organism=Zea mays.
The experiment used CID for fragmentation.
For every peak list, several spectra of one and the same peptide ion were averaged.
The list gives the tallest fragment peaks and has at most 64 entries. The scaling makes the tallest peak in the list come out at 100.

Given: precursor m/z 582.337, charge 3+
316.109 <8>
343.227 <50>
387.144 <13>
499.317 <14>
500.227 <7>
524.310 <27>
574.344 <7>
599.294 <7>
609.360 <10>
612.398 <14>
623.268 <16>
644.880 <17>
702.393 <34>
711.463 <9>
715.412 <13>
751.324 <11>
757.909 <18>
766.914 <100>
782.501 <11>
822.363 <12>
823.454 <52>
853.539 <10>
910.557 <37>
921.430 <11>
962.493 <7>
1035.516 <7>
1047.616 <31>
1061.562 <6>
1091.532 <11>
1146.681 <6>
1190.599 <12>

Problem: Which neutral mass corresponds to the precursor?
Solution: Neutral mass: 1743.989 Da; formula: (m/z − 1.00728) × 3.

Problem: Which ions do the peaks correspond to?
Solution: 343.227 y3 +PVK; 499.317 y5 +GV; 612.398 y6 +L; 711.463 y7 +V; 782.501 y8 +A; 853.539 y9 +A; 910.557 y10 +G; 1047.616 y11 +H; 524.310 y11++; 1146.681 y12 +V; 609.360 y13++ +A; 644.880 y14++ +A; 702.393 y15++ +D; 766.914 y16++ +E; 823.454 y17++ +L; 599.294 b6; 757.909 y16-H2O++; 316.109 internal EDA; 387.144 internal EDAA

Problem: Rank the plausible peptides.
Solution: VLEDAAVHGAAVLGVPVK
Match confidence: 0.99

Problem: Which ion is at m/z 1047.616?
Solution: The peak at m/z 1047.616 belongs to y11, i.e. the last 11 residues (HGAAVLGVPVK), charge 1+.